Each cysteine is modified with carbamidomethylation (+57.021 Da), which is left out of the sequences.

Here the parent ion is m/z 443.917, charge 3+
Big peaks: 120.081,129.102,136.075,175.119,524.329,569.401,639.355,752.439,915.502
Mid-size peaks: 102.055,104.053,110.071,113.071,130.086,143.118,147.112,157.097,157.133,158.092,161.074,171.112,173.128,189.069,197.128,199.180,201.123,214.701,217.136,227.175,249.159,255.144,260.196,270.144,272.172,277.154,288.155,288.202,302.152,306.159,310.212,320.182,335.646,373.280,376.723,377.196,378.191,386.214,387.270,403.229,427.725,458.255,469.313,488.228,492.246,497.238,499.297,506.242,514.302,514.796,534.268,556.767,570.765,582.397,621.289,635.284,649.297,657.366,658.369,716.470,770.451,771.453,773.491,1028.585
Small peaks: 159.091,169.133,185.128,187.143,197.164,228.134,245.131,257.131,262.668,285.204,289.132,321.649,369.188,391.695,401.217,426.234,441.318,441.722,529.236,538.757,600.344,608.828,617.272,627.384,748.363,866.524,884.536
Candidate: IGMLYLDHVLR - 0.99
Bonds covered: 10 of 10 | Precursor neutral mass: 1328.729 Da | Order not shown by the fragments: none
Explained peaks: {"y6": 752.439, "y4": 524.329, "y7": 915.502, "y1": 175.119, "y5": 639.355, "immonium Y": 136.075, "b3": 302.152, "y7++": 458.255, "b2": 171.112, "immonium M": 104.053, "y8": 1028.585, "y8++": 514.796, "a2": 143.118, "y3": 387.270, "y2": 288.202, "y1-NH3": 158.092, "immonium H": 110.071, "y6++": 376.723, "y5++": 320.182, "y10++": 608.828, "y4++": 262.668, "YLDH internal": 529.236}

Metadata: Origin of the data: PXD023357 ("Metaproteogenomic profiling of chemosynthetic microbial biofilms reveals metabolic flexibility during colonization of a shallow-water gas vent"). Sample conditions: organism: microbial mat metagenome (Epsilon- and Gammaproteobacteria); material: filamentous microbial biofilm; setting: shallow-water marine gas vent, about 3 m depth; extract: total protein, Laemmli buffer and urea, in-gel trypsin digest; method: label-free nanoLC-MS/MS, C18, Q Exactive HF, data-dependent acquisition. Protein digestion was performed with trypsin.